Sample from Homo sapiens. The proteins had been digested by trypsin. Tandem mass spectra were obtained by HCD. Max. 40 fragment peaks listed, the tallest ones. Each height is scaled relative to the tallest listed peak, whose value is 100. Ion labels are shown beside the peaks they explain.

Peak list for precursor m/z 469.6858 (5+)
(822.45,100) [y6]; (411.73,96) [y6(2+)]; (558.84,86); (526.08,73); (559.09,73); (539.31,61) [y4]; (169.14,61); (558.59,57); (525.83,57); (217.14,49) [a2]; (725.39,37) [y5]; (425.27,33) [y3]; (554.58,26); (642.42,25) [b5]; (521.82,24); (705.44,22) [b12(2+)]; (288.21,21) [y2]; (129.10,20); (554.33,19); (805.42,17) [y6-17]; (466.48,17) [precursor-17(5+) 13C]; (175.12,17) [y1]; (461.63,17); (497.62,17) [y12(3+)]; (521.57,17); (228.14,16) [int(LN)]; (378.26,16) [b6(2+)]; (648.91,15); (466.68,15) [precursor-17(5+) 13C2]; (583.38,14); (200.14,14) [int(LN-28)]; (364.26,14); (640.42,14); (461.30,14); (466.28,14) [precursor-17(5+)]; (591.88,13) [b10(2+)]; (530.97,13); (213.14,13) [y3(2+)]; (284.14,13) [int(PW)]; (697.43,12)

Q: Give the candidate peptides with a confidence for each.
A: LMIRKLVAEKLNIPWNHIR [high, 99%]

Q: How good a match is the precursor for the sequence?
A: The calculated m/z equals 469.6818; accordingly, the error equals +8.5 ppm.